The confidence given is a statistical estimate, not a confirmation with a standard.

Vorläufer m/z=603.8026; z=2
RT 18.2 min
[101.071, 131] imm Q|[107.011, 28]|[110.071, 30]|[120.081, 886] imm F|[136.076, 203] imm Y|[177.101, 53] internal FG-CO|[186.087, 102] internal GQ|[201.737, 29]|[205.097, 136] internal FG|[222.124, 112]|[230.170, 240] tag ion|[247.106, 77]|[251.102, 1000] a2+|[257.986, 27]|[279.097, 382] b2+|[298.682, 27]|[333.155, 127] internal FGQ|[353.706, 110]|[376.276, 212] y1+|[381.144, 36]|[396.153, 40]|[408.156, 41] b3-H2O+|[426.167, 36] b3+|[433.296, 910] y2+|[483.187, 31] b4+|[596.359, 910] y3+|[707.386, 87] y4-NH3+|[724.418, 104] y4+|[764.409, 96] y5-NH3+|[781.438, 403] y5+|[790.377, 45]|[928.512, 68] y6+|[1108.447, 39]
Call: DYFGQYGK(tmt)
Conf.: very strong
Alternative assignments: none
Mods: a TMT 6/10/11-plex tag on K8
Calculated monoisotopic mass: 1205.5920 Da
Precursor error: -1.1 ppm
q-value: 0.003
Precursor neutral mass: 1205.591 Da
Order taken from the database: D1-Y2

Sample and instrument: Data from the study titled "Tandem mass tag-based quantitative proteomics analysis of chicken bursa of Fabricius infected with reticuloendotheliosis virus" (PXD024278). Species of origin: Gallus gallus. The enzyme used for digestion was trypsin. Tandem mass spectra were obtained on Q Exactive Plus by means of HCD fragmentation.